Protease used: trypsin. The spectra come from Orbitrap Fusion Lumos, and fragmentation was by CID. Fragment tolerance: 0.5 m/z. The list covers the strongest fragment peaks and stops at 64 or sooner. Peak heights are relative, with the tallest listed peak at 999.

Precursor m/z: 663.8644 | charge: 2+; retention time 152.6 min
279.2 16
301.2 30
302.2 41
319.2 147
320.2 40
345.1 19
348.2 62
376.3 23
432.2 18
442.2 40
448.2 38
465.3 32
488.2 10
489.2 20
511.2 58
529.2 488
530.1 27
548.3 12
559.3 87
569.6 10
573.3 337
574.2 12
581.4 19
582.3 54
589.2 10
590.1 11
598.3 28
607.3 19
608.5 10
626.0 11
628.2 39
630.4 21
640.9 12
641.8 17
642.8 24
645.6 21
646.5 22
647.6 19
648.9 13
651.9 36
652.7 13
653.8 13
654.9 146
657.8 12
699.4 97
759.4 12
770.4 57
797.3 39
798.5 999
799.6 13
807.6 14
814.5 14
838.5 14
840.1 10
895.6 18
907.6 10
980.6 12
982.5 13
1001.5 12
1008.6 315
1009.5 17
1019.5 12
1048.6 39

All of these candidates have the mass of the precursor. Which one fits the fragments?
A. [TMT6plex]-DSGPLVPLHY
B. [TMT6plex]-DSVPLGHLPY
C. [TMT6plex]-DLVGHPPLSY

A = [TMT6plex]-DSGPLVPLHY. Per candidate, the matched b and y ions number 14 for A, 12 for B and 6 for C.

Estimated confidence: 0.99
Interpreted peaks: 319.2 (y2), 529.2 (y4), 628.2 (y5), 448.2 (y8(2+)), 699.4 (b5), 798.5 (b6), 1008.6 (b8), 573.3 (b9(2+)), 301.2 (y2-H2O), 511.2 (y4-H2O), 770.4 (a6), 654.9 (p-H2O(2+)), 530.1 (y4 isotope), 799.6 (b6 isotope), 1009.5 (b8 isotope)